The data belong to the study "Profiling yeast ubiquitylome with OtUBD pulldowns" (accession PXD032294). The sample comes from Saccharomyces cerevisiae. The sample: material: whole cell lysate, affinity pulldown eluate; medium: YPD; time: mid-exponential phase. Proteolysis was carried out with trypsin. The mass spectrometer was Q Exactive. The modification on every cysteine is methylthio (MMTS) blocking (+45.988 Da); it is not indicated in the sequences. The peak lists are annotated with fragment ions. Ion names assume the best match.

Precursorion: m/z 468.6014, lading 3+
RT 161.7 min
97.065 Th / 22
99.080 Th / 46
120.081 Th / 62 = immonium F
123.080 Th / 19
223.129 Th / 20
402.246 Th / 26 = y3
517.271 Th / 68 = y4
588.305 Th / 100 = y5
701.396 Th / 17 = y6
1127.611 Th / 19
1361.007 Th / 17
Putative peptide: ELILFSLADNIR, probability 0.90
Modifications: none
Molecular formula: C64H106N16O19
Calculated monoisotopic mass: 1402.7820 Da
Precursor error: +0.3 ppm
Cleavages seen: 4 of 11
From protein: DNA topoisomerase 2 (TOP2, P06786)
Organism: Saccharomyces cerevisiae
Residues the ladder does not order: E1-S6, N10-R12